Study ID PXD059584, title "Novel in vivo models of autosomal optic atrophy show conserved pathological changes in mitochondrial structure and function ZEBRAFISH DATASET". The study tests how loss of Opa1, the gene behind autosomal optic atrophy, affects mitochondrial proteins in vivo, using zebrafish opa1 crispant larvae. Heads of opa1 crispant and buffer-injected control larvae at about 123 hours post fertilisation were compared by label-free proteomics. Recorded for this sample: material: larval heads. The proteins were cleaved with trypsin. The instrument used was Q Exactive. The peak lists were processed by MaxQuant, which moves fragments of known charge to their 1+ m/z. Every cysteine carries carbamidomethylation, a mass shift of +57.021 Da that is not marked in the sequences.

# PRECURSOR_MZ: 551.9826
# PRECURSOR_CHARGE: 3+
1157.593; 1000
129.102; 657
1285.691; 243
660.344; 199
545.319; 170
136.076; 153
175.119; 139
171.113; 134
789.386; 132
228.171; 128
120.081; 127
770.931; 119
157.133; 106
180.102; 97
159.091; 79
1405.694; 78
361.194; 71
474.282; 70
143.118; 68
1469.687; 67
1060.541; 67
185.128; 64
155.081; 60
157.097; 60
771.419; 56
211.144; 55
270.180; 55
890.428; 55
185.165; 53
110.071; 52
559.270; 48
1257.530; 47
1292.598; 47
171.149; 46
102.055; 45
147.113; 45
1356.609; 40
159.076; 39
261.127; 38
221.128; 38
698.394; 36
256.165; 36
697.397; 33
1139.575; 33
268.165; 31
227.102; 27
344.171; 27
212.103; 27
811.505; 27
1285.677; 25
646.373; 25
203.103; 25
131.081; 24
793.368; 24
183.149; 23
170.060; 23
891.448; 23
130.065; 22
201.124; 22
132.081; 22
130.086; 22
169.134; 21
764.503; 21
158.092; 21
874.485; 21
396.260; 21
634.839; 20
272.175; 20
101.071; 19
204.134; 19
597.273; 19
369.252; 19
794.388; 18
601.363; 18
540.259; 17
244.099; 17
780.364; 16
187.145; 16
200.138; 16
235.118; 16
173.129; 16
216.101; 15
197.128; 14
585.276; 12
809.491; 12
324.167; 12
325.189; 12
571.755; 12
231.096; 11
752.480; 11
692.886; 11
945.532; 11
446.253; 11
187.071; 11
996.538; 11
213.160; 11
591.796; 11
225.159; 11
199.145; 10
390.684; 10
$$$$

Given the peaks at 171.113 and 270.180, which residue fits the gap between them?
The match is valine (V): gap 99.067, residue mass 99.068.

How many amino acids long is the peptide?
Residues: 15.

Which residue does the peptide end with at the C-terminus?
That is arginine (R).

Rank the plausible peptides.
LGVVKPGLTEDALWR
Conf.: very strong

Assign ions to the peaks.
175.12 y1, 361.19 y2, 474.28 y3, 545.32 y4, 660.34 y5, 789.39 y6, 890.43 y7, 1060.54 y9, 1157.59 y10, 1285.69 y11, 692.89 y12++, 770.93 y14++, 171.11 b2, 270.18 b3, 369.25 b4, 764.50 b8, 158.09 y1-NH3, 344.17 y2-NH3, 1139.58 y10-H2O, 634.84 y11-NH3++, 143.12 a2, 129.10 int(GV-CO), 155.08 int(PG), 157.10 int(GV), 157.13 int(AL-CO), 159.08 int(DA-CO), 171.15 int(VV-CO), 185.13 int(AL), 187.07 int(DA), 199.15 int(VV), 203.10 int(TE-CO), 228.17 int(VK), 231.10 int(TE), 256.17 int(GVV), 268.17 int(PGL), 396.26 int(KPGL), 102.06 E immonium, 159.09 W immonium

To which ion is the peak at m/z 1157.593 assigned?
m/z 1157.593 is due to y10, that is, the last 10 residues (PGLTEDALWR), charge 1+.

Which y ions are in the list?
y1, y2, y3, y4, y5, y6, y7, y9, y10, y11, y12 and y14.

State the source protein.
Sidoreflexin (sfxn3, A1L257), residues 56 to 70.

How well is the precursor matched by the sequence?
+0.6 ppm, based on a calculated m/z of 551.9823.